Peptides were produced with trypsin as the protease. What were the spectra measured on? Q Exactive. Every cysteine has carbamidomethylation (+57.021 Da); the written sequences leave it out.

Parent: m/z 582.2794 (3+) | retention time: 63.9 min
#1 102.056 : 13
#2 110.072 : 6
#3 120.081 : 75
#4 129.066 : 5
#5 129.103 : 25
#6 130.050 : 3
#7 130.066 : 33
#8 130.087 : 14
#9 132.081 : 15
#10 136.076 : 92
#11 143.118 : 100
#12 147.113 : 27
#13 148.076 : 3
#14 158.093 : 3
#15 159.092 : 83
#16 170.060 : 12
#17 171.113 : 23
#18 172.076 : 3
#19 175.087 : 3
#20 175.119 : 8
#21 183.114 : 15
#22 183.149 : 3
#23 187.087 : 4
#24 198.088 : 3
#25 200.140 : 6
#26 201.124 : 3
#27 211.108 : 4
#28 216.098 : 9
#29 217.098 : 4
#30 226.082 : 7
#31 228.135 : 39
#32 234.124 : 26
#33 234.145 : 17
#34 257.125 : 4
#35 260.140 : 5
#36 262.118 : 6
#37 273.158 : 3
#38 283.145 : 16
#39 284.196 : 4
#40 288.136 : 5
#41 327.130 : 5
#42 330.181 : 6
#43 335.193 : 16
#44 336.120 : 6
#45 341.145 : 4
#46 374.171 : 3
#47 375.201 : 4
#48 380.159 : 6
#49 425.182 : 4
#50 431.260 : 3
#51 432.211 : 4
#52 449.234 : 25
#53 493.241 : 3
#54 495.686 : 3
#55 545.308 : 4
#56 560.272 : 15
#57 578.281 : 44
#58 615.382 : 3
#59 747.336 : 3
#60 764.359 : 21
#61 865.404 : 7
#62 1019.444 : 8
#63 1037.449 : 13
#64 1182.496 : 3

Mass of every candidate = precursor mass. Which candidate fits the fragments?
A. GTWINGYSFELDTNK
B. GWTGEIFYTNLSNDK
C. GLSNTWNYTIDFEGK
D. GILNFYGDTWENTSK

Choose D, GILNFYGDTWENTSK.

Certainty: 99%
Marked peaks: 102.06 is Imm-E | 120.08 is Imm-F | 129.10 is y1-H2O | 130.09 is y1-NH3 | 136.08 is Imm-Y | 143.12 is a2 | 147.11 is y1 | 159.09 is y3-H2O 2+ | 171.11 is b2 | 198.09 is internal NT-H2O | 200.14 is internal LN-CO | 216.10 is internal NT | 228.14 is internal LN | 234.12 is internal NF-CO | 234.15 is y2 | 260.14 is internal TW-CO | 262.12 is internal NF | 284.20 is b3 | 288.14 is internal TW | 335.19 is y3 | 336.12 is internal YGD | 374.17 is y6-NH3 2+ | 375.20 is internal LNF | 425.18 is internal NFY | 432.21 is y4-NH3 | 449.23 is y4 | 545.31 is b5 | 560.27 is y5-H2O | 578.28 is y5 | 747.34 is y6-NH3 | 764.36 is y6 | 865.40 is y7 | 1019.44 is y9-H2O | 1037.45 is y9 | 1182.50 is y10-H2O